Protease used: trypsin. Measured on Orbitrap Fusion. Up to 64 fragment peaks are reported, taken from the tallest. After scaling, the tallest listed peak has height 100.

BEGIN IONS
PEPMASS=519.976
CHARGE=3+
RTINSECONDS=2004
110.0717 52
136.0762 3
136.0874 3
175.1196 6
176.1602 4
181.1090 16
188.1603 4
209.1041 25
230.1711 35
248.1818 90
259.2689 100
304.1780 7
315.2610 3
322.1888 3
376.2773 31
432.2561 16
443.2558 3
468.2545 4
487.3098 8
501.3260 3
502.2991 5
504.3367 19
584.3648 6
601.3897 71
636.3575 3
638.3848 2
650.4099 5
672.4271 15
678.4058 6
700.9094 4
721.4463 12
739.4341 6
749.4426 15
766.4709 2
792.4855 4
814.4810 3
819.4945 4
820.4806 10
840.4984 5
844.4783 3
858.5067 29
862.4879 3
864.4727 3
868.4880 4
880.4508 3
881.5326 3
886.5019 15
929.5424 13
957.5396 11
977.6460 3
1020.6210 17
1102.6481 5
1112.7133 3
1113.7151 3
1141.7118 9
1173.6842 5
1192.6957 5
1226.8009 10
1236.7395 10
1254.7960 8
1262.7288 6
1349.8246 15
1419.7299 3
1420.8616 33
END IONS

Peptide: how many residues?
10 residues long.

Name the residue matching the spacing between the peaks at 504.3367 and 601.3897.
For a gap of 97.0530, the match is proline (P), with residue mass 97.0528.

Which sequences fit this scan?
(+229.16)-HAISTFAPQK(+229.16), 0.99

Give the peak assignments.
601.3897 y3 | 110.0717 imm(H) | 230.1711 whole tag | 376.2773 y1 | 858.5067 a6 | 504.3367 y2 | 886.5019 b6 | 672.4271 y4 | 929.5424 a7 | 957.5396 b7 | 487.3098 y2-NH3 | 584.3648 y3-NH3 | 739.4341 b5 | 1102.6481 y8-H2O | 1173.6842 y9-H2O | 868.4880 b6-H2O | 819.4945 y5 | 638.3848 b4

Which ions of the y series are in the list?
y1, y2, y3, y4 and y5.

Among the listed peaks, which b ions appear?
b4, b5, b6 and b7.

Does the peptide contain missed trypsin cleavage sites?
No site was missed.

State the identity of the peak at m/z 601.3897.
The peak at m/z 601.3897 is the ion y3, which here means the last 3 residues (PQK), charge 1+.